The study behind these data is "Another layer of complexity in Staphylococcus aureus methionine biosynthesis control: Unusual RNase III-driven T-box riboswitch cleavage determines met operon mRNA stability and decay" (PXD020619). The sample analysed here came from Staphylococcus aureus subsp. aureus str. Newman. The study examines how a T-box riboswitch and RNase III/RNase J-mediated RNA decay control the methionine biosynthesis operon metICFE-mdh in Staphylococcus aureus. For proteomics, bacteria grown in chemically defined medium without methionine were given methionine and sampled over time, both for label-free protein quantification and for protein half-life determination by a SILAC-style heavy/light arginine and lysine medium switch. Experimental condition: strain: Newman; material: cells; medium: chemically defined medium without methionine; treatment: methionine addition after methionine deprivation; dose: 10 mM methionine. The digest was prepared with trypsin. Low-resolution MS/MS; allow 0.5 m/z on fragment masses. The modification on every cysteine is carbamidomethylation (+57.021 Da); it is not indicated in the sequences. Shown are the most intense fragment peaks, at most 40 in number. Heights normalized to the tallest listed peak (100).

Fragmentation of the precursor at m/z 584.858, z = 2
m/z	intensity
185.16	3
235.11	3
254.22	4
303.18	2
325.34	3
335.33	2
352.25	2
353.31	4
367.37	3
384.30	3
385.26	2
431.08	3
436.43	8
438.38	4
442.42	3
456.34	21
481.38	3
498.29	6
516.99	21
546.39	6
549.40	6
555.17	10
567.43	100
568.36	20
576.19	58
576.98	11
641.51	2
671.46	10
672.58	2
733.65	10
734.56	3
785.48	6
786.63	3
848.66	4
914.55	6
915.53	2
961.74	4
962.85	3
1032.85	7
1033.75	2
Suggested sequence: K[+8.0142]AIDK[+8.0142]VQQSK[+8.0142]
Match probability: 99%
Modified residues: a heavy SILAC label on K1, a heavy SILAC label on K5 and a heavy SILAC label on K10
Elemental formula: C31[13C]18H89N9[15N]6O16
Monoisotopic mass: 1167.7038 Da
Explained intensity: 38%
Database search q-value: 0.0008
From protein: Diaminopimelate decarboxylase (lysA, A0A0H3KCP4)
Position in protein: 181-190
Species: Staphylococcus aureus
Stretches of unproven order: K5-V6, Q7-K10
Ion assignments: precursor-H2O^2 = 576.19 | y9^2 = 516.99 | y6 = 733.65 | b6 = 671.46 | b4 = 436.43 | y9 = 1032.85 | y4 = 498.29 | y7 = 848.66 | y3-NH3 = 353.31 | y8 = 961.74 | y6+i = 734.56 | y6^2 = 367.37 | y8+i = 962.85 | y9+i = 1033.75 | b6+i = 672.58